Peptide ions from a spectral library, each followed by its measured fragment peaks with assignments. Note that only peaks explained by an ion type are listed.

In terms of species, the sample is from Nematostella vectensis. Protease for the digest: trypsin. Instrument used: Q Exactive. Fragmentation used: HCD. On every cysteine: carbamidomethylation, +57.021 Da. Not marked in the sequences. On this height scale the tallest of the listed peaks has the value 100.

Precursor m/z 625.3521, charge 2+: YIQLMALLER
-----
* 249.160 <100> "a2"
* 136.076 <85> "imm Y"
* 973.548 <50> "y8"
* 845.491 <48> "y7"
* 732.406 <45> "y6"
* 601.367 <36> "y5"
* 175.119 <36> "y1"
* 101.071 <34> "imm Q"
* 405.213 <28> "b3"
* 478.273 <23> "y8-H2O^2"
* 277.155 <22> "b2"
* 530.331 <15> "y4"
* 417.246 <14> "y3"
* 243.133 <14> "int(LE)"
* 215.139 <13> "int(LE-CO)"
* 157.133 <13> "int(AL-CO)"
* 242.150 <13> "int(IQ)"
* 104.053 <12> "imm M"
* 185.129 <12> "int(AL)"
* 956.525 <11> "y8-NH3"
* 214.155 <10> "int(IQ-CO)"
* 102.055 <8> "imm E"
* 304.160 <7> "y2"
* 400.220 <6> "y3-NH3"
* 518.298 <5> "b4"
* 225.123 <4> "int(LE-H2O)"
* 355.231 <2> "int(IQL)"
* 157.110 <2> "y1-H2O"
-----
Match confidence: confident